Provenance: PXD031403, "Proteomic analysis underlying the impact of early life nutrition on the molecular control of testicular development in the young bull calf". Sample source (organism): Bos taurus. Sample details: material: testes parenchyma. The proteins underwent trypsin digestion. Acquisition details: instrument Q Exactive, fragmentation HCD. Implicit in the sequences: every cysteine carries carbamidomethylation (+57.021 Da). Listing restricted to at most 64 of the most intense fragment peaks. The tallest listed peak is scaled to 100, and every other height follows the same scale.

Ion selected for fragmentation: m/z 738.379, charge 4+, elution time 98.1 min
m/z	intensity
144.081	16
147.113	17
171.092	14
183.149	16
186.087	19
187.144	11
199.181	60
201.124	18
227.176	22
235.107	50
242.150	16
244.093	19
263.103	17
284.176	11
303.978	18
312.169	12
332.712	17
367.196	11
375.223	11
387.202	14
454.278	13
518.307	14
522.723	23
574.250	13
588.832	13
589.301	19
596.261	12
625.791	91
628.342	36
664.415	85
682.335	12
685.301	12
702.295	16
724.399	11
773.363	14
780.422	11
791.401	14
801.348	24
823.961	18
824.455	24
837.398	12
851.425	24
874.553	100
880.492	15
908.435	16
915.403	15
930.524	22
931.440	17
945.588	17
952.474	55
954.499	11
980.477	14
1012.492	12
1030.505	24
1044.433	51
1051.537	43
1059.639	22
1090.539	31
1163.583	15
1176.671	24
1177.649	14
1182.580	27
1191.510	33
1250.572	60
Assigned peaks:
147.113,y1 +K
454.278,y4 +GHI
664.415,y6 +PL
332.712,y6++
874.553,y8 +PL
945.588,y9 +A
1059.639,y10 +N
724.399,y13++ +M[Oxidation]LQ
823.961,y15++ +AQ
880.492,y16++ +L
263.103,b2 +DF
702.295,b6
801.348,b7 +V
915.403,b8 +N
1044.433,b9 +E
522.723,b9++
1191.510,b10 +F
596.261,b10++
235.107,a2
773.363,a7
518.307,int(PLGHI)
What it could be:
1. DFSSHQVNEFLAQM[Oxidation]LQNAPLPLGHIK (prob. 99%)
Calculated monoisotopic mass: 2949.4807 Da | Intensity explained: 38% | Measured neutral mass: 2949.487 Da